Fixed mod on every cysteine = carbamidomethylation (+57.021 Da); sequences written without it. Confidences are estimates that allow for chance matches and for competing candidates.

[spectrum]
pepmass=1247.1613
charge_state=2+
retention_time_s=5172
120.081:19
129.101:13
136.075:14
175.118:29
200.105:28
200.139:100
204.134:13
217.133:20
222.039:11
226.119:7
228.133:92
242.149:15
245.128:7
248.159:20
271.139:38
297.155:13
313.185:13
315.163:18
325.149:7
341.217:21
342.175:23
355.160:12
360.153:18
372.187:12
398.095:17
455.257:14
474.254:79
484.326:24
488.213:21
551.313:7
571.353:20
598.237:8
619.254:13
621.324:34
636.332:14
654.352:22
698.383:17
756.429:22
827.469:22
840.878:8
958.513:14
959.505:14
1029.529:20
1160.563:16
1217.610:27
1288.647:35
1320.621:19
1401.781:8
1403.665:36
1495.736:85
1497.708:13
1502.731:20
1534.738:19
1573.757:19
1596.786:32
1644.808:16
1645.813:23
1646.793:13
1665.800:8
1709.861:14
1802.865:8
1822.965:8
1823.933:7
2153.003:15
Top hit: VTNVGSLLLTPQENESLFSFLGK [0.90]
Elemental formula: C113H181N27O36; Precursor error: -3.3 ppm; Bond coverage: 8 of 22; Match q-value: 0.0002; Neutral mass: 2492.308 Da; Order not shown by the fragments: V1-N3, V4-L7, P11-L17, S19-L21, G22-K23
Explained peaks:
mz,ion
204.134,y2
551.313,y5
698.383,y6
1495.736,y13
1596.786,y14
1709.861,y15
1822.965,y16
315.163,b3
129.101,y1-H2O
959.505,y17-H2O²⁺
297.155,b3-H2O
654.352,b7-NH3
1665.800,b16-NH3
120.081,imm(F)

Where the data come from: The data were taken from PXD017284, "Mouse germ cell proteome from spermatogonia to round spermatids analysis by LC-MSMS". The origin of the sample is Mus musculus. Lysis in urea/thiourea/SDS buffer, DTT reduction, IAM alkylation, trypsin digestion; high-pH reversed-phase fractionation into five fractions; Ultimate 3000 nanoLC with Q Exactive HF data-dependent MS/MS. The sample: material: male germ cells; fraction: fraction 5. Protein digestion was performed with trypsin. The mass spectrometer used was Q Exactive HF, with HCD as the fragmentation method.